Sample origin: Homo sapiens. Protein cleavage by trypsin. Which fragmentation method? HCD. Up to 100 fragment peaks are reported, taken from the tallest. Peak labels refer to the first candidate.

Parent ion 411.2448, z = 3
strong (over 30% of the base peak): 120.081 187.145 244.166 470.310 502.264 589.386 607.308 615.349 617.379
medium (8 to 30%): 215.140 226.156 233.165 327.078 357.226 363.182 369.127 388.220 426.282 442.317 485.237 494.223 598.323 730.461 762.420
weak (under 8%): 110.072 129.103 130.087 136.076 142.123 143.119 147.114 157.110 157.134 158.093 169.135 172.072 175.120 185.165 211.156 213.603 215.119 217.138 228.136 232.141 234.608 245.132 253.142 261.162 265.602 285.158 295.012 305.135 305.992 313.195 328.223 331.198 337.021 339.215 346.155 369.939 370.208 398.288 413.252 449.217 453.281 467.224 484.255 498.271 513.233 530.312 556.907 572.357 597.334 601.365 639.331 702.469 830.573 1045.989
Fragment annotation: Imm-F = 120.081, y1-H2O = 129.103, y1-NH3 = 130.087, y1 = 147.114, int(NG) = 172.072, int(TL-CO) = 187.145, int(TL) = 215.140, y2-H2O = 226.156, int(LN) = 228.136, int(LF-CO) = 233.165, y2 = 244.166, int(LF) = 261.162, int(LNG) = 285.158, y3 = 331.198, b3-H2O = 339.215, b3 = 357.226, y4-H2O = 370.208, y4 = 388.220, a4 = 442.317, b4-NH3 = 453.281, b4 = 470.310, y5-H2O = 484.255, y5-NH3 = 485.237, y5 = 502.264, a5 = 589.386, y6-H2O = 597.334, y6-NH3 = 598.323, y6 = 615.349, b5 = 617.379, a6 = 702.469, b6 = 730.461, y7 = 762.420
Peptide candidates: {"RVTLFLNGSPK": "near certain"}
Modified residues: none
Molecular formula: C56H94N16O15
Error: +3.3 ppm
Matched intensity: 73%
Bonds covered: 8 of 10
Protein: BTB/POZ domain-containing protein KCTD9 (KCTD9, Q7L273)
Protein positions: 3-13
Organism: Homo sapiens